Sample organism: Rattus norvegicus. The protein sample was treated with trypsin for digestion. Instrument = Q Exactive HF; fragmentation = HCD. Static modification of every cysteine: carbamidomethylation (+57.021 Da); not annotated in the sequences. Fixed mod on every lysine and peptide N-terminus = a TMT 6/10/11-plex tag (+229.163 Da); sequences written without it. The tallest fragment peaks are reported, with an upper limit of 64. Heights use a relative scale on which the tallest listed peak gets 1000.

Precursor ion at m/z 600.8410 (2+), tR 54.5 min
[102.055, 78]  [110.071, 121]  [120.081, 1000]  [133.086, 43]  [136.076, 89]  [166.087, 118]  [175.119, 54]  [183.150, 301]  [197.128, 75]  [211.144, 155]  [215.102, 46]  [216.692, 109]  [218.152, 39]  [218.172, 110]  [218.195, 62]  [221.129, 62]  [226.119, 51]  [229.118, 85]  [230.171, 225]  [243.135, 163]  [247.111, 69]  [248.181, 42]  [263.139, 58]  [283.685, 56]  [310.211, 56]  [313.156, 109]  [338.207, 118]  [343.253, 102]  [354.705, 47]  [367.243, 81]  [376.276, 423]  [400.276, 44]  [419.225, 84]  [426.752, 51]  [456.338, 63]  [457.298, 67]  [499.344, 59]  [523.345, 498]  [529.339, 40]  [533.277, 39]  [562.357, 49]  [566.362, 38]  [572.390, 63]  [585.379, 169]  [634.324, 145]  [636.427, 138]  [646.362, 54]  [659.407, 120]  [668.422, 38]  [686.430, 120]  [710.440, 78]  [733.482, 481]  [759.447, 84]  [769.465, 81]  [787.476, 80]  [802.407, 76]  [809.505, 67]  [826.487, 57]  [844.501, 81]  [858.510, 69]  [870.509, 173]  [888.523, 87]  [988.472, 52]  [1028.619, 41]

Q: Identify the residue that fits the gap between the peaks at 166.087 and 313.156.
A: The observed gap, 147.069, agrees with the residue mass of phenylalanine (F), 147.068.

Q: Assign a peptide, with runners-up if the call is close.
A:
1. ILETTTFF, 99%

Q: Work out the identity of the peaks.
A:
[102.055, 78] [imm(E)]  [110.071, 121] [unknown]  [120.081, 1000] [imm(F)]  [133.086, 43] [unknown]  [136.076, 89] [unknown]  [166.087, 118] [y1]  [175.119, 54] [unknown]  [183.150, 301] [unknown]  [197.128, 75] [unknown]  [211.144, 155] [unknown]  [215.102, 46] [unknown]  [216.692, 109] [unknown]  [218.152, 39] [unknown]  [218.172, 110] [unknown]  [218.195, 62] [unknown]  [221.129, 62] [unknown]  [226.119, 51] [unknown]  [229.118, 85] [unknown]  [230.171, 225] [intact tag]  [243.135, 163] [unknown]  [247.111, 69] [unknown]  [248.181, 42] [unknown]  [263.139, 58] [unknown]  [283.685, 56] [unknown]  [310.211, 56] [unknown]  [313.156, 109] [y2]  [338.207, 118] [unknown]  [343.253, 102] [b1]  [354.705, 47] [unknown]  [367.243, 81] [unknown]  [376.276, 423] [unknown]  [400.276, 44] [unknown]  [419.225, 84] [unknown]  [426.752, 51] [unknown]  [456.338, 63] [b2]  [457.298, 67] [unknown]  [499.344, 59] [unknown]  [523.345, 498] [unknown]  [529.339, 40] [unknown]  [533.277, 39] [unknown]  [562.357, 49] [unknown]  [566.362, 38] [unknown]  [572.390, 63] [unknown]  [585.379, 169] [b3]  [634.324, 145] [unknown]  [636.427, 138] [unknown]  [646.362, 54] [unknown]  [659.407, 120] [unknown]  [668.422, 38] [b4-H2O]  [686.430, 120] [b4]  [710.440, 78] [unknown]  [733.482, 481] [unknown]  [759.447, 84] [unknown]  [769.465, 81] [b5-H2O]  [787.476, 80] [b5]  [802.407, 76] [unknown]  [809.505, 67] [unknown]  [826.487, 57] [unknown]  [844.501, 81] [unknown]  [858.510, 69] [unknown]  [870.509, 173] [b6-H2O]  [888.523, 87] [b6]  [988.472, 52] [unknown]  [1028.619, 41] [unknown]